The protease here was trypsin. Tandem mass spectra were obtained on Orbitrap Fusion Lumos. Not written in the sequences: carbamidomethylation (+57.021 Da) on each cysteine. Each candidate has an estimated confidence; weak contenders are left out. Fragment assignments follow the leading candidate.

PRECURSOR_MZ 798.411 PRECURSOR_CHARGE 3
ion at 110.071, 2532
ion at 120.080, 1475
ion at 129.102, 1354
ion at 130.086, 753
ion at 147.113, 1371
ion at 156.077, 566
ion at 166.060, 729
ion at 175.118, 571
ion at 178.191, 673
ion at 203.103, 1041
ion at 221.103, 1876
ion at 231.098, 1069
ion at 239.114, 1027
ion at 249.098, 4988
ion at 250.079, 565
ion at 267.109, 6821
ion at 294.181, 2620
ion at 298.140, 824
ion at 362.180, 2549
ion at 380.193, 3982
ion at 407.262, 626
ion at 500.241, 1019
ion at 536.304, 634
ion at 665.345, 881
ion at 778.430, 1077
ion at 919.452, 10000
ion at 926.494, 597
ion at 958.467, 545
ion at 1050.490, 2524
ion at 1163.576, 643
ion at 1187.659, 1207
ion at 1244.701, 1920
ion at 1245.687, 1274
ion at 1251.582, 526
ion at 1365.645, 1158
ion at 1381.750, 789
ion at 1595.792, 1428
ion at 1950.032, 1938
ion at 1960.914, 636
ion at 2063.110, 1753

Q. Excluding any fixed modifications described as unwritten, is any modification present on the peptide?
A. Yes, record oxidation on M6.

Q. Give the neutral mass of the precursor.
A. In daltons, 2392.211, from (m/z − 1.00728) × 3.

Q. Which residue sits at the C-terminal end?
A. Lysine, symbol K.

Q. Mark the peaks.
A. 110.07 [immonium H]; 120.08 [immonium F]; 129.10 [y1-H2O]; 130.09 [y1-NH3]; 147.11 [y1]; 239.11 [a2]; 249.10 [b2-H2O]; 267.11 [b2]; 294.18 [y2]; 362.18 [b3-H2O]; 380.19 [b3]; 407.26 [y3]; 536.30 [y4]; 665.35 [y5]; 778.43 [y6]; 1187.66 [y10]; 1244.70 [y11]; 1381.75 [y12]; 1950.03 [y18-CH4SO]; 2063.11 [y19-CH4SO]

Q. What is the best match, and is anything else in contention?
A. EHLVDM[+15.9949]GITHGPAIQIEELFK, probability 99%

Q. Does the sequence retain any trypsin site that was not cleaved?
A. No missed cleavages.